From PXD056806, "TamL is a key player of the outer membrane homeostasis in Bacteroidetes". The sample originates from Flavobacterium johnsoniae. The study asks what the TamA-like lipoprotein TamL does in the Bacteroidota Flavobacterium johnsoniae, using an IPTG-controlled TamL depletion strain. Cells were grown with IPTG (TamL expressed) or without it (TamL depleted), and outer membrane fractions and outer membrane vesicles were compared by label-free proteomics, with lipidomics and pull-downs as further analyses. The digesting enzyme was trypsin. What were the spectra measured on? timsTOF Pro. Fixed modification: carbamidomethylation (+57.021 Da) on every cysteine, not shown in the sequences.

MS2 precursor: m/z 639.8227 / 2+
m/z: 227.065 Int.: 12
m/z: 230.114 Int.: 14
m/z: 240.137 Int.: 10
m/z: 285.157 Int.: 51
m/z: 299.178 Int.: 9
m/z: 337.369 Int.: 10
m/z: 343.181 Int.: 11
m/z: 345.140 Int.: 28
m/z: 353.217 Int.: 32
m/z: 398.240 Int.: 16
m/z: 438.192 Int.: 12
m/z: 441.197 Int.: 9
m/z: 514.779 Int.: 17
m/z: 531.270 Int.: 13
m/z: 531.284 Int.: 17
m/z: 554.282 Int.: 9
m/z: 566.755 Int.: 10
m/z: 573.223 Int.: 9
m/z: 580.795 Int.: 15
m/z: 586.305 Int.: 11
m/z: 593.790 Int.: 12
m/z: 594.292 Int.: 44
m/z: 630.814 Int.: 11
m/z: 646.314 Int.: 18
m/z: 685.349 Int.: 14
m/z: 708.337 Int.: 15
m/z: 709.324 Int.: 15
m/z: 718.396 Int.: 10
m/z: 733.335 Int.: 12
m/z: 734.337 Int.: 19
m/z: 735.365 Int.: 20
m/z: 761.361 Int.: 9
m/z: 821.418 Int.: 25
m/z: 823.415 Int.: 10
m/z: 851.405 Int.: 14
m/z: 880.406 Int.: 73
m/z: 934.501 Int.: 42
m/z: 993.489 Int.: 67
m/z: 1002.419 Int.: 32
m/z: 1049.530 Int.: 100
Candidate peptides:
- ANVIFSDPEASK picked at isotope +1	highly likely, 90%
Matched intensity: 30%; Backbone bonds with an ion: 4 of 11; Measured neutral mass: 1277.631 Da (M+1 peak); Order not fixed by the main ion series: A1-V3, S6-D7, P8-K12
Explained peaks:
mz,ion
285.157,b3
398.240,b4
531.284,y5
630.814,p-NH3^2+
733.335,y7
734.337,y7 M+1
880.406,y8
993.489,y9